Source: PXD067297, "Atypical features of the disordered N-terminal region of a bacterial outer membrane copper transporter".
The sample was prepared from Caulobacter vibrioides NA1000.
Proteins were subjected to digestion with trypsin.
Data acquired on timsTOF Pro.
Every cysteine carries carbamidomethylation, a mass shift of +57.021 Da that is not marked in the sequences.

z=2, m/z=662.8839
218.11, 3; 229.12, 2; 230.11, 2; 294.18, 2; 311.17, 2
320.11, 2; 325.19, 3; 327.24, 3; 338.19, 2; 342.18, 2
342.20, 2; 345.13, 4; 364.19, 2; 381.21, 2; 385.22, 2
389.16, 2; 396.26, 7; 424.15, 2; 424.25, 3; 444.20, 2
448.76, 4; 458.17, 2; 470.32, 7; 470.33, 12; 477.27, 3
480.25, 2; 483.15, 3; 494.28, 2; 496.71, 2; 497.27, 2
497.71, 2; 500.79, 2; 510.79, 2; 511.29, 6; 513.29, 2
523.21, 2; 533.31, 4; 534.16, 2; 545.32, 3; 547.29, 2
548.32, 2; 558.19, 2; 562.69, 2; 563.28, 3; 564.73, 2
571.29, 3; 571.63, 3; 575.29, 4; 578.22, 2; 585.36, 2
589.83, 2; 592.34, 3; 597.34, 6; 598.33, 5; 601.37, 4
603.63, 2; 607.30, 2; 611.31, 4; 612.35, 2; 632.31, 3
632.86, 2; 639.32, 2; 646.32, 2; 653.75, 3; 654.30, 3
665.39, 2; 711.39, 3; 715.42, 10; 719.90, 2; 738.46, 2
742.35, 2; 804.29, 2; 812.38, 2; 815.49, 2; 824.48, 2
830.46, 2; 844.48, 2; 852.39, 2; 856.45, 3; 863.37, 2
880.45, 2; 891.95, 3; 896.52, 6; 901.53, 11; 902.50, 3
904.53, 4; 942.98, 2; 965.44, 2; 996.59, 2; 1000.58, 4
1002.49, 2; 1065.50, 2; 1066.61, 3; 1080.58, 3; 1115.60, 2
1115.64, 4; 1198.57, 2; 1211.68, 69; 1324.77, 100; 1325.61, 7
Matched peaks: 470.33 [y4], 601.37 [y5 +M], 715.42 [y6 +N], 901.53 [y8 +SV], 1000.58 [y9 +V], 500.79 [y9++], 1211.68 [y11 +PN], 325.19 [b3 +IPN], 424.25 [b4 +V], 511.29 [b5 +S], 597.34 [y11-H2O++], 592.34 [b6-H2O], 396.26 [a4], 1324.77 [precursor], 311.17 [internal-PNV], 342.18 [internal-MPL], 497.27 [internal-PNVSV], 611.31 [internal-PNVSVN]
Assignment: IPNVSVNMPLIK (almost certain)
Molecular formula: C60H105N15O16S
Precursor error: -3.9 ppm
Intensity explained: 55%
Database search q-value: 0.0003
Protein: Quinone oxidoreductase (CCNA_00809, A0A0H3C6C3)
Residues: 251-262
Observed mass: 1323.753 Da
Order taken from the database: P2-N3, P9-K12